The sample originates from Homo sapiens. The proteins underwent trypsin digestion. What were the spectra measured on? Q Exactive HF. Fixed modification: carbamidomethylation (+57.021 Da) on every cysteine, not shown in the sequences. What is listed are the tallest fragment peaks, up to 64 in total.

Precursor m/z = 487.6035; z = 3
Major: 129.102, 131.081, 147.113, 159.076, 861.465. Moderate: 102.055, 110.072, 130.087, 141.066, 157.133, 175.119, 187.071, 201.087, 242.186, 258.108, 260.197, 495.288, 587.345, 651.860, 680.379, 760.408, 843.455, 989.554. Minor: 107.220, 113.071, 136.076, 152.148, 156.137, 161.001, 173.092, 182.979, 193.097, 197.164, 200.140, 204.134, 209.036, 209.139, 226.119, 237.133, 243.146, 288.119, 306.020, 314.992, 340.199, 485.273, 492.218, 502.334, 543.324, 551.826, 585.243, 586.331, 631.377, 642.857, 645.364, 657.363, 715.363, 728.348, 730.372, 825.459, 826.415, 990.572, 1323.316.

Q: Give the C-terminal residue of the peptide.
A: That is lysine (K).

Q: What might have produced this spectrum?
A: TGEALKTEENKIK [0.99]

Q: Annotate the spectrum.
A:
102.06  imm. E
129.10  y1-H2O
130.09  y1-NH3
131.08  a2
141.07  b2-H2O
147.11  y1
159.08  b2
173.09  int EA-CO
187.07  int GE
201.09  int EA
242.19  y2-H2O
243.15  int NK
258.11  int GEA
260.20  y2
288.12  b3
485.27  int ENKI
495.29  y8++
502.33  y4
551.83  y9++
587.35  y10++
631.38  y5
642.86  y11-H2O++
651.86  y11++
680.38  y12++
843.46  y7-H2O
861.47  y7
989.55  y8

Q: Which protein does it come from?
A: Apoptosis inhibitor 5 (API5, Q9BZZ5), residues 399 to 411.

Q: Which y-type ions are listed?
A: y1, y2, y4, y5, y7, y8, y9, y10, y11 and y12.